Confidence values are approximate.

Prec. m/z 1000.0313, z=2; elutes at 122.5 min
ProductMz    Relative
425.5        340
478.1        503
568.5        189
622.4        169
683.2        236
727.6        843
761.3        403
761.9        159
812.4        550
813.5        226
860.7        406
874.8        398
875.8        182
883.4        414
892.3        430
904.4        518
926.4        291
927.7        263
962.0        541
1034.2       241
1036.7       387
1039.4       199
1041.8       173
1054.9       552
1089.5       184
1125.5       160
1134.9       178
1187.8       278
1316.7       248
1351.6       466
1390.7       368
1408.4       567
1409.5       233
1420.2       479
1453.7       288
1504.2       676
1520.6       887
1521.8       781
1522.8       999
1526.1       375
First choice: TDEEAHELLSLLGLPYAK
Match probability: 0.99
PTMs: none
Chemical formula: C90H143N21O30
Calculated mass: 1998.0310 Da
Error: +8.5 ppm
Bonds covered: 8 of 17
Protein match: Large ribosomal subunit protein uL5 (rplE, A0A4P9C8B4)
Location: 162-179
Organism: Eubacterium maltosivorans
Neutral mass: 1998.048 Da
Ions assigned: 478.1 = y4 | 761.3 = y7 | 1187.8 = y11 | 1316.7 = y12 | 1453.7 = y13 | 727.6 = y13++ | 892.3 = y16++ | 683.2 = b6 | 812.4 = b7 | 1125.5 = b10 | 1351.6 = b12 | 1390.7 = b13-H2O | 813.5 = b7 isotope

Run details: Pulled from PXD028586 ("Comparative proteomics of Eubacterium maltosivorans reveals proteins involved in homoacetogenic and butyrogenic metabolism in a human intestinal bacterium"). Sample organism: Eubacterium maltosivorans. Sample details: material: cells; time: late exponential phase. The proteins underwent trypsin digestion. MS2 spectra: CID, acquired on LTQ Orbitrap. Fragment tolerance: 0.5 m/z.